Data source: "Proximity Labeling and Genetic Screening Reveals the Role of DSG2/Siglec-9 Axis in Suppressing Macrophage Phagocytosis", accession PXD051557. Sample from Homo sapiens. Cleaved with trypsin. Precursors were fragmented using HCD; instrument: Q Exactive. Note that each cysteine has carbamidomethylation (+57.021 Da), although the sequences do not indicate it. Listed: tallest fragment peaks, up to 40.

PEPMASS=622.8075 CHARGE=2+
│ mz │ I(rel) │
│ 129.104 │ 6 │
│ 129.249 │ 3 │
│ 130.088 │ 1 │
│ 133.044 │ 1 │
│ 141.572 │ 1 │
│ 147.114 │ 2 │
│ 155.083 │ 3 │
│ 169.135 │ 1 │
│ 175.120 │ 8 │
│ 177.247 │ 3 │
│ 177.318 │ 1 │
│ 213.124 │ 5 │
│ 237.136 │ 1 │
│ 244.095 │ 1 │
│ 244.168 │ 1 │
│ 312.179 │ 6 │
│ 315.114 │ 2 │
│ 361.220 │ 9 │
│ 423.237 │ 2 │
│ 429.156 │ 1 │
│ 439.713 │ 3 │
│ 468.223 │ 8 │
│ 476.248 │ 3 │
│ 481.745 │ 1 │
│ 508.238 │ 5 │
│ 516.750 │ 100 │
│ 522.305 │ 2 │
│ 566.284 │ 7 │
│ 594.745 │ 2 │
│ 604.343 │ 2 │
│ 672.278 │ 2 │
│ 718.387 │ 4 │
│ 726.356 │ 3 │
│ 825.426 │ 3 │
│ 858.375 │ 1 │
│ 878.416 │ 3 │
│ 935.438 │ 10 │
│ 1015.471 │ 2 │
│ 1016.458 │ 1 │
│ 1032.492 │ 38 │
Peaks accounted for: y1 175.120; y3 361.220; y4 476.248; y5 604.343; y6 718.387; y7 878.416; y7++ 439.713; y8 935.438; y8++ 468.223; y9 1032.492; y9++ 516.750; y10++ 566.284; b2 213.124; y9-NH3 1015.471; y9-NH3++ 508.238; int(PG) 155.083; int(PGC) 315.114; int(PGCN) 429.156; int(PGCNKD) 672.278; imm C(cam) 133.044
Suggested sequence: (+42.01)-AVPGCNKDSVR
ID confidence: 99%
Mods: acetylation on the N-terminus
Error: +2.0 ppm
Bonds covered: 9 of 10
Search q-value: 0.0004
Order not fixed by the main ion series: S9-V10